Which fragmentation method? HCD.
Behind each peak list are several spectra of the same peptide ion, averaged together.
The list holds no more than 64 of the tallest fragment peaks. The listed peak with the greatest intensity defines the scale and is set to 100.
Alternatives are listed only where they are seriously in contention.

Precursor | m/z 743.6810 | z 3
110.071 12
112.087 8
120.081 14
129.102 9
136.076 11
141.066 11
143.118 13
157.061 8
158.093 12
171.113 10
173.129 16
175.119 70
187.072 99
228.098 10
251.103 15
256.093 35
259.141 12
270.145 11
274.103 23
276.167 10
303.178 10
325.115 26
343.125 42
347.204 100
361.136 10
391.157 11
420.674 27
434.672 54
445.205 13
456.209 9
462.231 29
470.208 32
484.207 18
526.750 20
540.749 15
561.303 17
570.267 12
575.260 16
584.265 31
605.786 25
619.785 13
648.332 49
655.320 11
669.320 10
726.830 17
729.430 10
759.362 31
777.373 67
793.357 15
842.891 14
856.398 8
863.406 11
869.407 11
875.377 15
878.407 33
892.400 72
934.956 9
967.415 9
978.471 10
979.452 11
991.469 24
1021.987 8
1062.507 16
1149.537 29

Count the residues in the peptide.
A total of 22 residues.

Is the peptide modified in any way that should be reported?
Yes, it bears a potassium ion in place of a proton on E9.

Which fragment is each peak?
175.12: y1
276.17: y2
347.20: y3
462.23: y4
561.30: y5
648.33: y6
777.37: y7
892.40: y8
991.47: y9
1062.51: y10
1149.54: y11
793.36: y15++
842.89: y16++
878.41: y17++
934.96: y18++
978.47: y19++
1021.99: y20++
187.07: b2
274.10: b3
361.14: b4
967.42: b10
158.09: y1-NH3
259.14: y2-NH3
445.21: y4-NH3
759.36: y7-H2O
875.38: y8-NH3
869.41: y17-H2O++
256.09: b3-H2O
343.13: b4-H2O
456.21: b5-H2O
143.12: int AV-CO
171.11: int AV
112.09: immonium R-NH3

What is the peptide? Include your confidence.
1. DASSIAVGEVISAVDESVDATR + a potassium ion in place of a proton (+37.956 Da) (site open) 99%

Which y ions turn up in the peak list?
y1, y2, y3, y4, y5, y6, y7, y8, y9, y10, y11, y15, y16, y17, y18, y19 and y20.

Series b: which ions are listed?
b2, b3, b4 and b10.

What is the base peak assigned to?
It is y3 at m/z 347.204: the last 3 residues (ATR), charge 1+.

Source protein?
HTH-type transcriptional regulator IscR (iscR, P0AGK8), residues 70 to 91.